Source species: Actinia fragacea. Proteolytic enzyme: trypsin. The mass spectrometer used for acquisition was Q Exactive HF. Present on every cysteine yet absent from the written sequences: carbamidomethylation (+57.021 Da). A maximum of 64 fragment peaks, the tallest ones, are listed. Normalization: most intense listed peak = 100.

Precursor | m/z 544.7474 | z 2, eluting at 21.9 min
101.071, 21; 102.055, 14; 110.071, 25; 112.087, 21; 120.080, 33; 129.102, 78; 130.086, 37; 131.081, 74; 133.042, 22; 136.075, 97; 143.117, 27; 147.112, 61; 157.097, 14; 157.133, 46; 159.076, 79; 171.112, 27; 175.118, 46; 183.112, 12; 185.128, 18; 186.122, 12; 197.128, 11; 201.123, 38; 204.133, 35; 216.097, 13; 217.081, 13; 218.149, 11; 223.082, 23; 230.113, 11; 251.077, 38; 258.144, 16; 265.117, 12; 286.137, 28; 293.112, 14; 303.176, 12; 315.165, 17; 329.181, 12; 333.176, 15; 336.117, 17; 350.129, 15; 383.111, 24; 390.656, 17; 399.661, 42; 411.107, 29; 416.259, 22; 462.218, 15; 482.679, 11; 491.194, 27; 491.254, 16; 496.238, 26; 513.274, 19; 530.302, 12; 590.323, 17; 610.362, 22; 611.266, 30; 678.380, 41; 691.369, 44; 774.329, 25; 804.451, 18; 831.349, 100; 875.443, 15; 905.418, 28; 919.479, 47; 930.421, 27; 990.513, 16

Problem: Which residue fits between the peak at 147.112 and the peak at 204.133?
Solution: The spacing comes out at 57.021. That corresponds to glycine (G), residue mass 57.021.

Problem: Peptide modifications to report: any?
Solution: None.

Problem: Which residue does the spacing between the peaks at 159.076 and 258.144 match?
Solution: Observed 99.068, residue mass 99.068, matched to valine (V).

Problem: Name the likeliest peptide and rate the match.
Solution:
1) SAVGYDYEGK - 99%

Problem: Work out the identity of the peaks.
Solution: 102.055 is imm. E; 129.102 is y1-H2O; 130.086 is y1-NH3; 131.081 is a2; 136.075 is imm. Y; 147.112 is y1; 159.076 is b2; 186.122 is y2-H2O; 204.133 is y2; 258.144 is b3; 315.165 is b4; 333.176 is y3; 336.117 is internal GYD; 496.238 is y4; 611.266 is y5; 774.329 is y6; 831.349 is y7; 930.421 is y8

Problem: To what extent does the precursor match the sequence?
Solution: The theoretical value, m/z 544.7484, yields a relative error of -1.8 ppm.